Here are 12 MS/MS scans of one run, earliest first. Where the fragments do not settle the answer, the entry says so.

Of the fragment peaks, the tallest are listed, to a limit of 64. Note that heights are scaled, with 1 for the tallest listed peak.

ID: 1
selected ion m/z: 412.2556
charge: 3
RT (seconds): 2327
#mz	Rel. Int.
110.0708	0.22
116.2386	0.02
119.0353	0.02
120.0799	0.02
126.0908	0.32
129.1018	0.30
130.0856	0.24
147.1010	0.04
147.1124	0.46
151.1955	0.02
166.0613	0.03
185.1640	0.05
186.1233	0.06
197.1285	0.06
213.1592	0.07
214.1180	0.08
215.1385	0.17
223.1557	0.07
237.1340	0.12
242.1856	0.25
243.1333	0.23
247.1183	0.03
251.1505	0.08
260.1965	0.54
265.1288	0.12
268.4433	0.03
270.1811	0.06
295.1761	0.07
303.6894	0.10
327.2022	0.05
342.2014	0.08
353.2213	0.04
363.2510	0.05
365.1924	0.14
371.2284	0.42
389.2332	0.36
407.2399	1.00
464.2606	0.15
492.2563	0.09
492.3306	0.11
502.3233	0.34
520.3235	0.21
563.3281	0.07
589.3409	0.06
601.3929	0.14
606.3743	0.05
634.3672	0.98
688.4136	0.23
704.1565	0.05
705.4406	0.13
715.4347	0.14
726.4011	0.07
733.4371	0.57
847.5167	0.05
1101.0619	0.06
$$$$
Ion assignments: imm H 110.0708 | imm K(ac)-NH3 126.0908 | y1-H2O 129.1018 | y1-NH3 130.0856 | y1 147.1124 | internal-VI-CO 185.1640 | internal-NV-CO 186.1233 | internal-VI 213.1592 | internal-NV 214.1180 | internal-IE-CO 215.1385 | internal-HI-CO 223.1557 | internal-VH 237.1340 | a2 242.1856 | internal-IE 243.1333 | internal-HI 251.1505 | y2 260.1965 | b2 270.1811 | internal-INV 327.2022 | internal-VIE 342.2014 | internal-HIN 365.1924 | y3-H2O 371.2284 | b3 407.2399 | internal-VHIN 464.2606 | a4 492.3306 | y4 502.3233 | b4 520.3235 | y5 601.3929 | a5 606.3743 | b5 634.3672 | a6 705.4406 | y6 715.4347 | b6 733.4371
Best match: K[Acetyl]VHINVIEIK
Estimated probability: 0.90
Share of listed intensity explained: 82%; Bonds covered: 7 of 9; Species: Staphylococcus aureus; Order not shown by the fragments: K1-V2, I7-E8

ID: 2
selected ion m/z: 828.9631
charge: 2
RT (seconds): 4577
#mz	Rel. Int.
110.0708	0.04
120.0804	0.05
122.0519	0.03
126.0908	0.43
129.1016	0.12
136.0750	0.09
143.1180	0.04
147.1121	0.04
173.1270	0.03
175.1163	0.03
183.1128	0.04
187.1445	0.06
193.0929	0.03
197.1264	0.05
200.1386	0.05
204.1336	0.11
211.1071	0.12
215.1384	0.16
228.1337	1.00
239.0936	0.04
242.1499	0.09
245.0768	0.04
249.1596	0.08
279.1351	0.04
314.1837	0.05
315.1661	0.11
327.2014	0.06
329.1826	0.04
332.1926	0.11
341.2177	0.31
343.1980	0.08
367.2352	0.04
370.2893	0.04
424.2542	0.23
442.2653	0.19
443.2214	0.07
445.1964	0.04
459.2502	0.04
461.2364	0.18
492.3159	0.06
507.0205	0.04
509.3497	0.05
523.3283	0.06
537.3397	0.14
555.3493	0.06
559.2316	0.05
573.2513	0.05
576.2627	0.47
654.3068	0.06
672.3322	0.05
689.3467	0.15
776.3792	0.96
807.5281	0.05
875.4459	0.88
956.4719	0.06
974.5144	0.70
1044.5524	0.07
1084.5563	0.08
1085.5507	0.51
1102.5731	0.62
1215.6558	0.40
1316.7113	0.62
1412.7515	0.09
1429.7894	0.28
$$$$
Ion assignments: imm K(ac)-NH3 126.0908 | y1-H2O 129.1016 | imm K(ac) 143.1180 | y1 147.1121 | internal-LT-CO 187.1445 | internal-LT-H2O 197.1264 | a2 200.1386 | y2 204.1336 | b2-NH3 211.1071 | internal-LT 215.1384 | b2 228.1337 | internal-LQ 242.1499 | internal-DE 245.0768 | y3-H2O 314.1837 | y3-NH3 315.1661 | internal-QVV 327.2014 | y3 332.1926 | b3 341.2177 | internal-TLQ 343.1980 | b4-H2O 424.2542 | b4 442.2653 | y4-H2O 443.2214 | y4 461.2364 | b5-H2O 537.3397 | b5 555.3493 | y5-NH3 559.2316 | y5 576.2627 | y6 689.3467 | y7 776.3792 | y8 875.4459 | y9 974.5144 | y10-H2O 1084.5563 | y10-NH3 1085.5507 | y10 1102.5731 | y11 1215.6558 | y12 1316.7113 | y13-NH3 1412.7515 | y13 1429.7894
Best match: GK[Acetyl]LTLQVVSIDEQGK
Estimated probability: 0.90
Share of listed intensity explained: 89%; Bonds covered: 13 of 14; Order not shown by the fragments: G1-K2

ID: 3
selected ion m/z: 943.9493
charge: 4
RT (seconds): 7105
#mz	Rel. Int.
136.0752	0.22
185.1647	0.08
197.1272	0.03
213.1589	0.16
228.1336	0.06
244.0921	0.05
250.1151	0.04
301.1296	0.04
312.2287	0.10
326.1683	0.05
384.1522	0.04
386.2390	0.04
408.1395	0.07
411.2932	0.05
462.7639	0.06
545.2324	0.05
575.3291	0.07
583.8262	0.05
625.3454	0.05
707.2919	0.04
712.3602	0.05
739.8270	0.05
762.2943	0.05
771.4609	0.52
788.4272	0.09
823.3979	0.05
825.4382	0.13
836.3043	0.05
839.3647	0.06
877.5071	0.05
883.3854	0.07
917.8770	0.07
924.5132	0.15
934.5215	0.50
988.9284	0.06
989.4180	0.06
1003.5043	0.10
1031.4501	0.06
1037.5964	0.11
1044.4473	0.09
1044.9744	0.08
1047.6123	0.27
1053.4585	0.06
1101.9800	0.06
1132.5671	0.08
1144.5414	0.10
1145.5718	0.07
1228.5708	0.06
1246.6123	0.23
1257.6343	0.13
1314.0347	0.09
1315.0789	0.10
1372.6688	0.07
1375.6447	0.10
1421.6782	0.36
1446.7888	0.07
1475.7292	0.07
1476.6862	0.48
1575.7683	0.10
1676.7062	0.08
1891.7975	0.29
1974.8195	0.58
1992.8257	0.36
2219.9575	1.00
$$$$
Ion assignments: imm Y 136.0752 | internal-VL-CO 185.1647 | internal-PV 197.1272 | internal-VL 213.1589 | internal-LN 228.1336 | b2 244.0921 | internal-YH 301.1296 | internal-PVE 326.1683 | y7²⁺ 386.2390 | internal-YED 408.1395 | y5 575.3291 | b5 707.2919 | y7 771.4609 | y14-H2O²⁺ 825.4382 | b6 836.3043 | b15²⁺ 917.8770 | y8 934.5215 | b18-H2O²⁺ 1044.4473 | y9 1047.6123 | b18²⁺ 1053.4585 | b19-NH3²⁺ 1101.9800 | b22²⁺ 1314.0347 | b13 1676.7062 | b16 1891.7975 | b17-H2O 1974.8195 | b17 1992.8257 | b19 2219.9575
Best match: NEYHYEATW[Dioxidation]LHEASAGTLNYEDVLYPVESVLK
Estimated probability: 0.35

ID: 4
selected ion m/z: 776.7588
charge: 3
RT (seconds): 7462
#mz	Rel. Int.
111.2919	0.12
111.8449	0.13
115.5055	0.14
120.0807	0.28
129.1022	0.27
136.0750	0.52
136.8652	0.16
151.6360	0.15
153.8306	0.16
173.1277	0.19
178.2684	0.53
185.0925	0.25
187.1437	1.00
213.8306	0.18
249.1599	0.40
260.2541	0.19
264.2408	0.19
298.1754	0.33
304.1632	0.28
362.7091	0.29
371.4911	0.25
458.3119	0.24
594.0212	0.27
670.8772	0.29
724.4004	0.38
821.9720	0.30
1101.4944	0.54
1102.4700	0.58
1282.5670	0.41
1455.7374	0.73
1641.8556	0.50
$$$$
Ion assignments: imm F 120.0807 | imm Y 136.0750 | a2 249.1599 | internal-PSL 298.1754 | y5²⁺ 362.7091 | y3 458.3119 | y10²⁺ 670.8772 | y5 724.4004 | y11 1455.7374 | y13 1641.8556
Best match: LYPSLLSVDFLDLQHELK[Acetyl]R
Estimated probability: 0.35

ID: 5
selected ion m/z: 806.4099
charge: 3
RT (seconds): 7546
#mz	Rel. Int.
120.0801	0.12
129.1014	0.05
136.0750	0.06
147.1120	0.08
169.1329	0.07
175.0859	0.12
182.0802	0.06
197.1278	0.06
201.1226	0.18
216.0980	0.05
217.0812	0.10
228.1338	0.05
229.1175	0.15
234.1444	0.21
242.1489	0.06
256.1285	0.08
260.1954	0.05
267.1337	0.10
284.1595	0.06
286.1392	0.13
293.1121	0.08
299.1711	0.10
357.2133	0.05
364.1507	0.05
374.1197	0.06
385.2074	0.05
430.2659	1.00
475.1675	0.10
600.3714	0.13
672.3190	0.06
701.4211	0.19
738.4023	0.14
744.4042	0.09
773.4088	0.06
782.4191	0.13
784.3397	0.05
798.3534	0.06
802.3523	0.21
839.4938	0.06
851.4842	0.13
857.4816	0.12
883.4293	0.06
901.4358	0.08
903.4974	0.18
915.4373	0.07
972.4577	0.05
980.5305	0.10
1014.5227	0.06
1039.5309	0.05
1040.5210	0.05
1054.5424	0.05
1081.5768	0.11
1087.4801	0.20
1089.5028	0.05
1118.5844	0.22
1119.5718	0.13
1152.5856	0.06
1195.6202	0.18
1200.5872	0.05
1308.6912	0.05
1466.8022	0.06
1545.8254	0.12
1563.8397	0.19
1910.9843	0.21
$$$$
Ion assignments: y1-H2O 129.1014 | y1 147.1120 | internal-PV-CO 169.1329 | internal-PV 197.1278 | a2 201.1226 | internal-SQ 216.0980 | internal-TD 217.0812 | b2 229.1175 | y2 234.1444 | internal-PVS 284.1595 | internal-IGD 286.1392 | internal-DEE 374.1197 | internal-GDIV 385.2074 | y4 430.2659 | internal-TDEE 475.1675 | y6 600.3714 | y7 701.4211 | b7-H2O 784.3397 | b7 802.3523 | y8 903.4974 | b8 915.4373 | b9 972.4577 | y9-NH3 1014.5227 | b10 1087.4801 | y10 1118.5844
Best match: EVVTDEEIGDIVSQW[Oxidation]TGIPVSK
Estimated probability: 0.90
Share of listed intensity explained: 52%; Bonds covered: 12 of 21; Species: Staphylococcus aureus; Order not shown by the fragments: E1-V2, V3-E7, I11-V12, S13-Q14, G17-I18, P19-V20

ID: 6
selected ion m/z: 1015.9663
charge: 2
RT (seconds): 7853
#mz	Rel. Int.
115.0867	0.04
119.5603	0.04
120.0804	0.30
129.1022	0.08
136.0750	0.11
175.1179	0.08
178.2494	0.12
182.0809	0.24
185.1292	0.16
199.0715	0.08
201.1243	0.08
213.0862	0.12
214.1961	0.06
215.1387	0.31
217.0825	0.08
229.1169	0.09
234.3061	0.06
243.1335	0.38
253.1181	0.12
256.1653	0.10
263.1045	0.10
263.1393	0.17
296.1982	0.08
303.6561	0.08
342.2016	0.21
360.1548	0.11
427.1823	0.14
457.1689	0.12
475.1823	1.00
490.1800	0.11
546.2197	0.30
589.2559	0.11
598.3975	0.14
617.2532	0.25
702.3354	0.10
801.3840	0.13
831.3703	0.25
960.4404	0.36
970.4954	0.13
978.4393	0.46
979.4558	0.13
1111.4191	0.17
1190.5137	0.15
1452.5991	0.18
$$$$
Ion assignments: imm F 120.0804 | imm Y 136.0750 | y1 182.0809 | internal-AL 185.1292 | internal-SE-H2O 199.0715 | internal-PD 213.0862 | a2 215.1387 | internal-SE 217.0825 | b2 243.1335 | y2 253.1181 | internal-AAL 256.1653 | internal-DF 263.1045 | b3 342.2016 | internal-DFP 360.1548 | internal-DFPD 475.1823 | internal-PDFDA 546.2197 | internal-PDFDAA 617.2532 | b8 831.3703 | b9 978.4393 | b11 1190.5137
Best match: EIVSEGTDFPDFDAALAAY
Estimated probability: 0.90
Share of listed intensity explained: 63%; Bonds covered: 7 of 18; Species: Staphylococcus aureus; Peptide ends: one end was not made by the enzyme; Order not shown by the fragments: E1-I2, S4-D8, P10-D11, F12-A17

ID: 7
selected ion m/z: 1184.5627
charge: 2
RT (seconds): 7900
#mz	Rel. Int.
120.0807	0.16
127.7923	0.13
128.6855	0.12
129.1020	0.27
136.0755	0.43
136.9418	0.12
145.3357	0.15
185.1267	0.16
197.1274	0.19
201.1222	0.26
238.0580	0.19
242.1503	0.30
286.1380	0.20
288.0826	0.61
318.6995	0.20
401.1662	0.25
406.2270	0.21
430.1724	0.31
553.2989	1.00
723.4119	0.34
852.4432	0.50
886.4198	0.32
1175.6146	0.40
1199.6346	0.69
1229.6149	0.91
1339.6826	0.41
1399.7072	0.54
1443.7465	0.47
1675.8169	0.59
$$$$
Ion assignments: imm F 120.0807 | y1-H2O 129.1020 | imm Y 136.0755 | internal-LQ 242.1503 | b3 288.0826 | b4 401.1662 | y4 406.2270 | y5 553.2989 | y7 723.4119 | y8 852.4432 | y11 1229.6149 | y13 1443.7465 | y15 1675.8169
Best match: GDDLQYTMTLTFEEAVFGTTK at M+1
Estimated probability: 0.90
Share of listed intensity explained: 58%; Bonds covered: 9 of 20; Species: Staphylococcus aureus; Order not shown by the fragments: G1-D3, Q5-Y6, T7-M8, T9-L10, T11-E13, A15-V16, G18-K21

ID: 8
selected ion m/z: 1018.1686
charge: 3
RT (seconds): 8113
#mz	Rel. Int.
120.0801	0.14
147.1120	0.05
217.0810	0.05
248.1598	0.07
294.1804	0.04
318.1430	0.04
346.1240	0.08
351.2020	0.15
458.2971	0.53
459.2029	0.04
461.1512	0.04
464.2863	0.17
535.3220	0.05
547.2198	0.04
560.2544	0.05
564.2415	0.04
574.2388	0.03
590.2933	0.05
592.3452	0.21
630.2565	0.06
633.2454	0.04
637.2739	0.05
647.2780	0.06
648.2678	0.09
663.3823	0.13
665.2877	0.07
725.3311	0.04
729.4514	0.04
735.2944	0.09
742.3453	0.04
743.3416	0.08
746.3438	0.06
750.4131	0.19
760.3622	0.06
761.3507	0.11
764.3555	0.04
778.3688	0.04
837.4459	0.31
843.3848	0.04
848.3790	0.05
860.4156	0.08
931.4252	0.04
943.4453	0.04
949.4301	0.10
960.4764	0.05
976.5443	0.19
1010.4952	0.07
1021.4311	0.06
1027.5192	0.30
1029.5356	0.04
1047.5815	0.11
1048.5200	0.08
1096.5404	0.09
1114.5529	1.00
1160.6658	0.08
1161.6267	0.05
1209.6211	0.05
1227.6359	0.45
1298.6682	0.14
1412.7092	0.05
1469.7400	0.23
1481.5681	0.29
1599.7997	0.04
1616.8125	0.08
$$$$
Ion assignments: imm F 120.0801 | y1 147.1120 | internal-TD 217.0810 | y2 294.1804 | b3-H2O 318.1430 | internal-TDE 346.1240 | y3 351.2020 | y4 464.2863 | y5 535.3220 | b5-NH3 547.2198 | b5 564.2415 | y6 592.3452 | b6-H2O 647.2780 | b6-NH3 648.2678 | y7 663.3823 | b6 665.2877 | y8 750.4131 | b7-H2O 760.3622 | b7-NH3 761.3507 | b7 778.3688 | y9 837.4459 | b8-NH3 860.4156 | b9-H2O 960.4764 | y10-NH3 1010.4952 | y10 1027.5192 | y11-H2O 1096.5404 | y11 1114.5529 | y12-H2O 1209.6211 | y12 1227.6359 | y13 1298.6682 | y14 1412.7092 | y15 1469.7400 | y16 1616.8125
Best match: STFNNTIVTITDEFGNALSW[Trp->Kynurenin]SSAGALGFK
Estimated probability: 0.90
Share of listed intensity explained: 65%; Bonds covered: 19 of 28; Species: Staphylococcus aureus; Order not shown by the fragments: S1-N5, V8-E13

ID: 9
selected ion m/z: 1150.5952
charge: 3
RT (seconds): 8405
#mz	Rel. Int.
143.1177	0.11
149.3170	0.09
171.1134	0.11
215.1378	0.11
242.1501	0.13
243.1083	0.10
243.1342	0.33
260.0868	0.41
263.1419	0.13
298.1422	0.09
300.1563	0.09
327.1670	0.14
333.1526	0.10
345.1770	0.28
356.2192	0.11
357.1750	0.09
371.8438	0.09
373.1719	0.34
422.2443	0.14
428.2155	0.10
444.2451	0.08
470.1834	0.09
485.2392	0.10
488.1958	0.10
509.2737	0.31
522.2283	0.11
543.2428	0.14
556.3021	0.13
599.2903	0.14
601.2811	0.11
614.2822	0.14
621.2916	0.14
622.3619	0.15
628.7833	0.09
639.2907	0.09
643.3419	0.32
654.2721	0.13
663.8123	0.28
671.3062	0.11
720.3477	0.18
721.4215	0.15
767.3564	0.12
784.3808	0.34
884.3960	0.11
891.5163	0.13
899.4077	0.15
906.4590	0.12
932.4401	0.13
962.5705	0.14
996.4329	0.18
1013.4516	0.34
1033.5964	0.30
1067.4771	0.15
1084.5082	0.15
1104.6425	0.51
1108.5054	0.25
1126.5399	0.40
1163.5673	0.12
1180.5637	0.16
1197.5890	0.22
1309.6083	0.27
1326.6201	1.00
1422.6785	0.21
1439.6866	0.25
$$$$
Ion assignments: imm K(ac) 143.1177 | b3 242.1501 | y4 422.2443 | b5 428.2155 | y5 509.2737 | y6 622.3619 | y7 721.4215 | b8-H2O 767.3564 | b9 932.4401 | y9 962.5705 | y10 1033.5964 | y11 1104.6425
Best match: AGIEGLDEFLTGPTAIATSSEDAVAAAK[Acetyl]VISGFAK
Estimated probability: 0.40

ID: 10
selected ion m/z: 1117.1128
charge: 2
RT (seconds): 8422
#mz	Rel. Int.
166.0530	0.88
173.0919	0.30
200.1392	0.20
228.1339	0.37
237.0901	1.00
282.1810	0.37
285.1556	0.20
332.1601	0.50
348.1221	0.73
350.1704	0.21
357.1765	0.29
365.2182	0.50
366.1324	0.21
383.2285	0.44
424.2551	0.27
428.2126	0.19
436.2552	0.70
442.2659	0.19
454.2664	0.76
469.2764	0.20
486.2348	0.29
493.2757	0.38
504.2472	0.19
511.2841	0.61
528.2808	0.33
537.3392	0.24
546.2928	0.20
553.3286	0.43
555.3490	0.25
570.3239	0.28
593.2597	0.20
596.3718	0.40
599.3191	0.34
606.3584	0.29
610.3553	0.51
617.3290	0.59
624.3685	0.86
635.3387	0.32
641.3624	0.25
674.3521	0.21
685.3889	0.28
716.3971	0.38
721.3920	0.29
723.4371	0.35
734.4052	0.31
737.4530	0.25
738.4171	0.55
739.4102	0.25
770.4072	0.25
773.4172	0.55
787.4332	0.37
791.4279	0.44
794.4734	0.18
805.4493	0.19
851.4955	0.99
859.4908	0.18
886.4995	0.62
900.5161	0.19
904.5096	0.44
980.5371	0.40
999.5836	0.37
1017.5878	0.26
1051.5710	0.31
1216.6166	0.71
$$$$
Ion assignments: y1 166.0530 | y2-CH4SO 173.0919 | internal-AVG 228.1339 | y2 237.0901 | internal-PIA 282.1810 | internal-GIN 285.1556 | b3-H2O 332.1601 | y3-H2O 348.1221 | b3 350.1704 | internal-NIE 357.1765 | y3 366.1324 | internal-PIAT 383.2285 | internal-NIEA 428.2126 | internal-PIATA 454.2664 | internal-PIATAG 511.2841 | b5-H2O 546.2928 | y5 593.2597 | b6-H2O 617.3290 | b6 635.3387 | b7-H2O 716.3971 | b7 734.4052 | y8-CH4SO 770.4072 | b8-H2O 773.4172 | b8 791.4279 | b9-H2O 886.4995 | b9 904.5096 | b10-H2O 999.5836 | b10 1017.5878 | y12 1216.6166
Best match: YSVLTAVGLLPIATAGINIEAM[Oxidation]
Estimated probability: 0.90
Share of listed intensity explained: 51%; Bonds covered: 10 of 21; Species: Staphylococcus aureus; Peptide ends: one end was not made by the enzyme; Order not shown by the fragments: Y1-V3, L4-A6, P11-I17, N18-I19

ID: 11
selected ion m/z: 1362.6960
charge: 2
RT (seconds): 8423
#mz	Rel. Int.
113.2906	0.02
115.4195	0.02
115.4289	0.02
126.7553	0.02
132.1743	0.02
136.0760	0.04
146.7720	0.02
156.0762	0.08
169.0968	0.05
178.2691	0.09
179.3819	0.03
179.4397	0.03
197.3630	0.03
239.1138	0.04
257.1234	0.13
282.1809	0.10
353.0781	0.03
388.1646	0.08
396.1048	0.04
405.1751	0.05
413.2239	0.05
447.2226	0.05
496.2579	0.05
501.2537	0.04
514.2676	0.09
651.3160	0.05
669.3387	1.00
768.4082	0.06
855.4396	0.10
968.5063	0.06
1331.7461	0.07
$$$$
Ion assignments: imm Y 136.0760 | y1 156.0762 | internal-PA 169.0968 | y2-H2O 239.1138 | y2 257.1234 | internal-PAL 282.1809 | y3 388.1646 | b4-H2O 405.1751 | internal-PALM 413.2239 | y4 501.2537 | internal-PALMT 514.2676 | y6 669.3387 | y7 768.4082 | y8 855.4396
Best match: ATSYYTLAESLGAVESLISVPALMTH
Estimated probability: 0.90
Share of listed intensity explained: 75%; Bonds covered: 7 of 25; Peptide ends: one end was not made by the enzyme; Order not shown by the fragments: A1-I18, P21-A22

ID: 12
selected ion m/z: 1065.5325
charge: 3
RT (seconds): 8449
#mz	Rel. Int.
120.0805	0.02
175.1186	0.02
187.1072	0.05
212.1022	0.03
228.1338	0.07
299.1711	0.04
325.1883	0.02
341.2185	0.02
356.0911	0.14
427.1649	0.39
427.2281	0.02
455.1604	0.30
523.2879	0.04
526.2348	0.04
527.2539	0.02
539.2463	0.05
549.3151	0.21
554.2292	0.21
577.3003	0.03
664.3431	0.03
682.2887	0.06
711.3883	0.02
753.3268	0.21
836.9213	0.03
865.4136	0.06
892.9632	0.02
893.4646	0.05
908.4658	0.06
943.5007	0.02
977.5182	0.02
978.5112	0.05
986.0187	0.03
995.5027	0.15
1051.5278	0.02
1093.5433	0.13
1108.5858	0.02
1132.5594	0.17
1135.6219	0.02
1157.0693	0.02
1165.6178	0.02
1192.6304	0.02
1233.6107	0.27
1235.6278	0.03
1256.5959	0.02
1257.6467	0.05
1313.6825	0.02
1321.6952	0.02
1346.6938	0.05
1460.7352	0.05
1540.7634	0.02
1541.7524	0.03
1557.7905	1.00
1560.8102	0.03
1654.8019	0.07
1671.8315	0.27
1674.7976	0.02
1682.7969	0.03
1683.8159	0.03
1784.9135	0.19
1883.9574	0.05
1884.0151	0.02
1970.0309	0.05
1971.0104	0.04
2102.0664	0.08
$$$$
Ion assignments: imm F 120.0805 | y1 175.1186 | internal-SV 187.1072 | internal-NP 212.1022 | internal-VQ 228.1338 | internal-VQA 299.1711 | internal-INP 325.1883 | internal-LNL 341.2185 | b3 356.0911 | a4 427.1649 | internal-QALN 427.2281 | b4 455.1604 | a5 526.2348 | y5 549.3151 | b5 554.2292 | y6 664.3431 | b6 682.2887 | b7 753.3268 | y16²⁺ 892.9632 | y8 908.4658 | y18²⁺ 986.0187 | y9 995.5027 | y19²⁺ 1051.5278 | b10 1093.5433 | y10 1132.5594 | y11 1233.6107 | y12 1346.6938 | y13 1460.7352 | y14-NH3 1540.7634 | y14 1557.7905 | y15-NH3 1654.8019 | y15 1671.8315 | y16 1784.9135 | y18 1971.0104 | y19 2102.0664
Best match: C[Pyro-carbamidomethyl]PDVVQALNLMSVINPNITHSMIDGAVFR
Estimated probability: 0.70

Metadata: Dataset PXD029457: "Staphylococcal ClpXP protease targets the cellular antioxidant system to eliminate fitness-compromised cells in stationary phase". Species sampled: Staphylococcus aureus. Cleaved with trypsin. MS instrument: Orbitrap Fusion Lumos.